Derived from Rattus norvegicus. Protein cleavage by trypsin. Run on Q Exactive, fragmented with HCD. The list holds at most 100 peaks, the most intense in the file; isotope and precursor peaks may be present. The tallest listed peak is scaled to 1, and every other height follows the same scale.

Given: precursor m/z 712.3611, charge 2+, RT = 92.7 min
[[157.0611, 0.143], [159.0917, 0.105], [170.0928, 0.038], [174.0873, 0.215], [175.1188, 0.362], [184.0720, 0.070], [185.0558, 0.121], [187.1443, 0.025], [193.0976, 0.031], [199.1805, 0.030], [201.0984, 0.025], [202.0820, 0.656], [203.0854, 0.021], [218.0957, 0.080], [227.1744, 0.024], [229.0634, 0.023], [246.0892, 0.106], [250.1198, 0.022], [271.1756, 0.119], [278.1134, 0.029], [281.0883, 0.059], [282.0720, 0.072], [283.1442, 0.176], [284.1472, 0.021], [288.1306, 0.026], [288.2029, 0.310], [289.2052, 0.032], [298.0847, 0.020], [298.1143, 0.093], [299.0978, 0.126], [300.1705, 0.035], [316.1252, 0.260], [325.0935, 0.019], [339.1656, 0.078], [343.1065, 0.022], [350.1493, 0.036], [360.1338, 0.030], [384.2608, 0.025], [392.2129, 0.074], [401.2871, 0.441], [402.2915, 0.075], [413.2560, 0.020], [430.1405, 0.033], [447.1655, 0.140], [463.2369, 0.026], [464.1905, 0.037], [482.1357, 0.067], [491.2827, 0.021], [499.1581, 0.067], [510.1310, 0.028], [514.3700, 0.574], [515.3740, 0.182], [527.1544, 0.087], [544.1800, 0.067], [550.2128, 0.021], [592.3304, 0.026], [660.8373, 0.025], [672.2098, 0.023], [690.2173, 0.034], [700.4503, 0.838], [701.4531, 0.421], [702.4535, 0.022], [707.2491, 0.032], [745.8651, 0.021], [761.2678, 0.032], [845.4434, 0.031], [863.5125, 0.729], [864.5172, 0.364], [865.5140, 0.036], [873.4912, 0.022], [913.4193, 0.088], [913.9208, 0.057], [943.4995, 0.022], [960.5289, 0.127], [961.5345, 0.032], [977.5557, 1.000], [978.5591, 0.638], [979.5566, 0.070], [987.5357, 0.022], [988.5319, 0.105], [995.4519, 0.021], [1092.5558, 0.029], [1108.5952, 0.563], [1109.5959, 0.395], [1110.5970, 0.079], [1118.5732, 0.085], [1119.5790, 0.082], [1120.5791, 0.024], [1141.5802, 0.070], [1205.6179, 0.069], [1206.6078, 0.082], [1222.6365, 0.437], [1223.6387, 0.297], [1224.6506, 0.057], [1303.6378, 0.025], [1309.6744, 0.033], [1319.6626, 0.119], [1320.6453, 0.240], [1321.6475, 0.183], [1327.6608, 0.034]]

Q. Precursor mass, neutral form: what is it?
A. Take the m/z, subtract 1.00728, multiply what remains by 2, and you get 1422.708 Da.

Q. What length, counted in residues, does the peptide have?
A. Number of residues: 11.

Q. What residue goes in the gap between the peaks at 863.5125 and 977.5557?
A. The interval measures 114.0432 and matches asparagine (N), residue mass 114.0429.

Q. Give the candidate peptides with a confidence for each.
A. NSNMNYWLIIR (99%)

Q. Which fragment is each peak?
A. {"977.5557": "y7", "700.4503": "y5", "863.5125": "y6", "202.0820": "b2", "978.5591": "y7 iso1", "514.3700": "y4", "1108.5952": "y8", "401.2871": "y3", "1222.6365": "y9", "701.4531": "y5 iso1", "1109.5959": "y8 iso1", "864.5172": "y6 iso1", "175.1188": "y1", "288.2029": "y2", "1223.6387": "y9 iso1", "316.1252": "b3", "174.0873": "a2", "515.3740": "y4 iso1", "447.1655": "b4", "960.5289": "y7-NH3", "299.0978": "b3-NH3", "185.0558": "b2-NH3", "271.1756": "y2-NH3", "246.0892": "internal-NM", "159.0917": "Imm-W", "298.1143": "b3-H2O", "218.0957": "internal-NM-CO", "1110.5970": "y8 iso2", "402.2915": "y3 iso1", "979.5566": "y7 iso2", "184.0720": "b2-H2O", "1205.6179": "y9-NH3", "544.1800": "b5-NH3", "1224.6506": "y9 iso2", "464.1905": "internal-NYW", "350.1493": "internal-YW", "865.5140": "y6 iso2", "300.1705": "internal-WL", "1309.6744": "y10", "430.1405": "b4-NH3", "707.2491": "b6-NH3", "289.2052": "y2 iso1", "961.5345": "y7-NH3 iso1", "199.1805": "internal-LI-CO", "360.1338": "internal-NMN", "278.1134": "internal-NY", "463.2369": "internal-YWL", "288.1306": "a3", "384.2608": "y3-NH3", "227.1744": "internal-LI", "702.4535": "y5 iso2", "250.1198": "internal-NY-CO", "203.0854": "b2 iso1", "413.2560": "internal-WLI"}

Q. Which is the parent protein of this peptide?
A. Glucagon-like peptide 1 receptor (Glp1r, P32301), residues 300 to 310 (shared; other genes: 1).

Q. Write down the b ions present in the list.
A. b2, b3 and b4.

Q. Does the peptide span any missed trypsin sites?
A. Zero.

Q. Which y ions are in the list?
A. y1, y2, y3, y4, y5, y6, y7, y8, y9 and y10.